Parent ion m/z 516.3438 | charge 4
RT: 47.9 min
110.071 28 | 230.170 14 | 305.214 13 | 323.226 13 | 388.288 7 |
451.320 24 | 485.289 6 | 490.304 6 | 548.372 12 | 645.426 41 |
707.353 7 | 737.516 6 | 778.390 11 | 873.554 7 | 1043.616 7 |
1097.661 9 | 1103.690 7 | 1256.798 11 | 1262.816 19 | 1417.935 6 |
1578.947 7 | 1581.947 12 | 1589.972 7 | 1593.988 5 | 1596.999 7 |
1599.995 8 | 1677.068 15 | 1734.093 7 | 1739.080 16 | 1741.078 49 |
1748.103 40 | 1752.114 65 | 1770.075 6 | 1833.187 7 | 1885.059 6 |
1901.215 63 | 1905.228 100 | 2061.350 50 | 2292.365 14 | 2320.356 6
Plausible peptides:
1. [TMTpro]-K[TMTpro]FTK[TMTpro]PPK[TMTpro] (probable, 90%)
Monoisotopic mass: 2061.3457 Da; Precursor error: +0.2 ppm; Bond coverage: 4 of 6; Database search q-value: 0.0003; From protein: SANT and BTB domain regulator of class switch recombination (Sanbr, A1A5R8); Residues: 589-595; Taxon: Rattus norvegicus; Stretches of unproven order: F2-K4
Fragment ions:
ion	m/z
cleaved tag	305.21
y(1)	451.32
y(2)	548.37
y(3)	645.43
b(1)	737.52
b(4)	1417.94

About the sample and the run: The sample was taken from Rattus norvegicus. Cleaved with trypsin. For these measurements the instrument was Q Exactive HF.